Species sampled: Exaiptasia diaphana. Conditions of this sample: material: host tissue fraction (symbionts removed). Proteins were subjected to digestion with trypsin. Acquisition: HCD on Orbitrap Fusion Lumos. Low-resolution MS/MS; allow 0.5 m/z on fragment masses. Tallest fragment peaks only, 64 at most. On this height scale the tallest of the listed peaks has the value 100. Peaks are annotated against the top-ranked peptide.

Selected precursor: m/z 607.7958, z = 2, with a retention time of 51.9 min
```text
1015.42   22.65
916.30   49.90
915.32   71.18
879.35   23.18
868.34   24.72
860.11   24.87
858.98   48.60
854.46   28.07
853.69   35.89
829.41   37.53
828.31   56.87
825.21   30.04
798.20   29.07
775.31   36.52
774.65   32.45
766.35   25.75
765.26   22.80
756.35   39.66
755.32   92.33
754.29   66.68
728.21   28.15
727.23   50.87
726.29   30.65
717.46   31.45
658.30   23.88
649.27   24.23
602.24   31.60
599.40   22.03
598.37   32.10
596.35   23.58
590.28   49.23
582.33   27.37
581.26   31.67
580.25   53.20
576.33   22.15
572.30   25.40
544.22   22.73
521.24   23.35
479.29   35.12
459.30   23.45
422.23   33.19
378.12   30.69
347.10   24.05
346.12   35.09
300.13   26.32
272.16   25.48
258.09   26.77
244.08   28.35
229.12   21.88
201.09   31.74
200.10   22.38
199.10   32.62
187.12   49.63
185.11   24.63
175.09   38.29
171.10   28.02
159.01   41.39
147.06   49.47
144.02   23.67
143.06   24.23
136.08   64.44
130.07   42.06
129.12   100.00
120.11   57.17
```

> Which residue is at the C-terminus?
Arginine, i.e. R.

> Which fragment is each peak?
| m/z | ion |
|---|---|
| 175.09 | y1+ +R |
| 580.25 | y4+ +YQN |
| 727.23 | y5+ +F |
| 828.31 | y6+ +T |
| 915.32 | y7+ +S |
| 572.30 | y9++ +DL |
| 187.12 | b2+ +AD |
| 300.13 | b3+ +L |
| 798.20 | b7+ |
| 159.01 | a2+ |
| 272.16 | a3+ or y2-NH3+ |
| 120.11 | imm F |
| 136.08 | imm Y |
| 728.21 | y5+ 13C |
| 829.41 | y6+ 13C |
| 916.30 | y7+ 13C |

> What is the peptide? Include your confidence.
- ADLSTFYQNR 0.99

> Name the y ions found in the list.
y1, y4, y5, y6, y7 and y9.

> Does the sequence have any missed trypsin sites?
Count: 0.

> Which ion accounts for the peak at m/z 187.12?
Assignment for m/z 187.12: b2+, i.e. the first 2 residues (AD), charge 1+.